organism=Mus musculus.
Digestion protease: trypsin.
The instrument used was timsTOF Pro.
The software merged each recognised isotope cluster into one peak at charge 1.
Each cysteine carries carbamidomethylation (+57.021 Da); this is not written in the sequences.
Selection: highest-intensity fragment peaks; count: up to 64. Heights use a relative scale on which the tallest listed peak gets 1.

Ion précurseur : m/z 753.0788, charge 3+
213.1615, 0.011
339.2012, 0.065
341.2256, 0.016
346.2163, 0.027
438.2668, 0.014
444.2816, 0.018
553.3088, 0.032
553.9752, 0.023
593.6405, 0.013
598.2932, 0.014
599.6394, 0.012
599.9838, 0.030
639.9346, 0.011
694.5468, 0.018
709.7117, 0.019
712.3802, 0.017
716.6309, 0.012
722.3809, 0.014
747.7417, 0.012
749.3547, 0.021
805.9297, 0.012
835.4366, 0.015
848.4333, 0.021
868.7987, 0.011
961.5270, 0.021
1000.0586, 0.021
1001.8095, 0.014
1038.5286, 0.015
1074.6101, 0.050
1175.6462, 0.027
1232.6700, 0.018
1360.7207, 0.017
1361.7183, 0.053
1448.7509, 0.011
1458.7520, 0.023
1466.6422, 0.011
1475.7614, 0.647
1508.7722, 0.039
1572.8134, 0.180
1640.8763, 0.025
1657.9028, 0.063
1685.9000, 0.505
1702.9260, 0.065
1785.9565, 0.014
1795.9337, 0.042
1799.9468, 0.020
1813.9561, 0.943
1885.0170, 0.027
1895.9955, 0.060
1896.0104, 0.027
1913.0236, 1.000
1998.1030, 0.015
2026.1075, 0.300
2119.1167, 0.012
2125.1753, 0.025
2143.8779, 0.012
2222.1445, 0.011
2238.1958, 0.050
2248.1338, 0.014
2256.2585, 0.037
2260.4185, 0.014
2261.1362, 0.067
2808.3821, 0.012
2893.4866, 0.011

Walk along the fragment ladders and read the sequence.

The uncharged mass of the precursor at m/z 753.0788 (3+) is 2256.215 Da.

Series: b; read from: N-terminus; start: a proton (1.007):
b 598.2932: +597.2859 = an open gap
b 848.4333: +250.1401 = a mass that would fit H + L/I
b 961.5270: +113.0937 = L/I
b 1074.6101: +113.0831 = L/I
b 1175.6462: +101.0361 = T
b 1232.6700: +57.0238 = G
b 1361.7183: +129.0483 = E
b 1475.7614: +114.0431 = N
b 1572.8134: +97.0520 = P
b 1685.9000: +113.0866 = L/I
b 1813.9561: +128.0561 = Q
b 1913.0236: +99.0675 = V
b 2026.1075: +113.0839 = L/I
b 2125.1753: +99.0678 = V
Difference between MH+ less water and the last b ion: 114.04 = N

Reading, N- to C-terminus: <gap 597.2859><gap 250.1401>LLTGENPLQVLVN (unresolved stretches are given as masses). Leu and Ile weigh the same, so both are written L.

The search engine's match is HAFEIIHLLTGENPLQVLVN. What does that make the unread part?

597.2859 = HAFEI (calculated 597.291)
250.1401 = IH (calculated 250.143)
Total: 2256.227 Da calculated, 2256.215 Da from the precursor.

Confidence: 99%
Fragment assignments:
| m/z | ion |
|---|---|
| 1913.0236 | b17 |
| 1813.9561 | b16 |
| 1475.7614 | b13 |
| 1685.9000 | b15 |
| 2026.1075 | b18 |
| 1572.8134 | b14 |
| 339.2012 | int(PLQ) |
| 1657.9028 | a15 |
| 1895.9955 | b17-NH3 |
| 1361.7183 | b12 |
| 1074.6101 | b9 |
| 1795.9337 | b16-H2O |
| 1885.0170 | a17 |
| 1175.6462 | b10 |
| 2125.1753 | b19 |
| 961.5270 | b8 |
| 848.4333 | b7 |
| 1232.6700 | b11 |
| 444.2816 | y4 |
| 1998.1030 | a18 |
| 598.2932 | b5 |
| 438.2668 | int(PLQV) |
| 1785.9565 | a16 |
| 213.1615 | int(VL) |